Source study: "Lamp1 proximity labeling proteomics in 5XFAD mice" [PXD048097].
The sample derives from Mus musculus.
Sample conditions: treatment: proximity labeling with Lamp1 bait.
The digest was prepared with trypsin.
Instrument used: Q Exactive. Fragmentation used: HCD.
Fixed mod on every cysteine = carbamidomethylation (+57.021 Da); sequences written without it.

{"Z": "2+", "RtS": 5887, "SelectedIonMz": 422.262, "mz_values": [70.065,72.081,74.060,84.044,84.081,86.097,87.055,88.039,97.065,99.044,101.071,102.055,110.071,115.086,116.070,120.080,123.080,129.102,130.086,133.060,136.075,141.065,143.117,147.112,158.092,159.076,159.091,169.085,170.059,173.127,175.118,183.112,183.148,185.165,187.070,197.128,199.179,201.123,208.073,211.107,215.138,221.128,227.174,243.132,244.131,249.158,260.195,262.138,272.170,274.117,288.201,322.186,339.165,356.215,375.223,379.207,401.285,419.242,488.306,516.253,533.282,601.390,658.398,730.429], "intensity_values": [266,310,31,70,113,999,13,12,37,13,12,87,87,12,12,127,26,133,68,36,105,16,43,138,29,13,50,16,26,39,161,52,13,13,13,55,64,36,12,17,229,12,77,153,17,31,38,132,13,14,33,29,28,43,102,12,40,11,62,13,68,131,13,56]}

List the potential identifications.
LELLIDK (confidence 0.99)

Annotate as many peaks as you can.
imm E-H2O at 84.04; imm K-NH3 at 84.08; imm L/I at 86.10; imm D at 88.04; imm E at 102.06; y1-H2O at 129.10; y1-NH3 at 130.09; y1 at 147.11; int LL-CO at 199.18; a2 at 215.14; int LL at 227.17; b2 at 243.13; y2-H2O at 244.13; y2 at 262.14; b3 at 356.22; y3 at 375.22; y4 at 488.31; y5 at 601.39; y6 at 730.43

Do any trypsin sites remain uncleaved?
Zero missed sites.

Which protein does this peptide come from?
Vesicle-associated membrane protein 7 (Vamp7, P70280), residues 154 to 160.

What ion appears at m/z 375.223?
The signal at m/z 375.223 is annotated y3: the last 3 residues (IDK), charge 1+.